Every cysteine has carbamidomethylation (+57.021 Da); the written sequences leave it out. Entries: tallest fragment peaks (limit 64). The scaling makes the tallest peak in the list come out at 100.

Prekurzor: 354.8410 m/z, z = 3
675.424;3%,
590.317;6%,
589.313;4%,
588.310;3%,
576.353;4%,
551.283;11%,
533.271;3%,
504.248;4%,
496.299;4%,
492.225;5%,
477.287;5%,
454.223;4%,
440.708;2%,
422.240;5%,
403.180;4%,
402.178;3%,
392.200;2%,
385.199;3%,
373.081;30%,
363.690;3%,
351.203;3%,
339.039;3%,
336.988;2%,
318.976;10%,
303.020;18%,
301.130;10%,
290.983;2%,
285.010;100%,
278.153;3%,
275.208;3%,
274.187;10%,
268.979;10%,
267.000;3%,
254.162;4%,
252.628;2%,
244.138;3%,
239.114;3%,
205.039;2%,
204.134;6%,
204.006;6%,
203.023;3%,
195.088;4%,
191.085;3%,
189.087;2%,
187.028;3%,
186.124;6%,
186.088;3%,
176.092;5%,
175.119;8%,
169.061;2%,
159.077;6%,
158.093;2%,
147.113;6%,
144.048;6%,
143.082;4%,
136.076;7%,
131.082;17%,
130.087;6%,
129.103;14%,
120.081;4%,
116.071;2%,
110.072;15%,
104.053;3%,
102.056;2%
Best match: RPMSSPEMK (prob. 90%)
Mass error: +1.3 ppm; Cleavages seen: 5 of 8; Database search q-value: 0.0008; Source protein: Host cell factor 1 (HCFC1, P51610); Protein positions: 2016-2024; Residues whose order the peaks leave open: R1-P2, P6-E7
Peak labels: 102.056 (immonium E) | 104.053 (immonium M) | 129.103 (y1-H2O+) | 130.087 (y1-NH3+) | 147.113 (y1+) | 252.628 (y4++) | 254.162 (b2+) | 278.153 (y2+) | 385.199 (b3+) | 454.223 (b4-H2O+) | 504.248 (y4+)

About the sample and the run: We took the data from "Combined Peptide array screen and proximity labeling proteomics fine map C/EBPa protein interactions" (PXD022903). Species of origin: Homo sapiens. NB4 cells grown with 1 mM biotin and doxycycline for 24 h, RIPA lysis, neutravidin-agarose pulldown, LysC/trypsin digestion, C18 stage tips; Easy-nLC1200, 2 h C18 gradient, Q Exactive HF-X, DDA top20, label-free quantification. Experimental condition: strain: NB4; material: cells; extract: neutravidin pulldown of biotinylated proteins; method: BioID, label-free DDA, Q Exactive HF-X. The digestion used trypsin. Ions fragmented via HCD.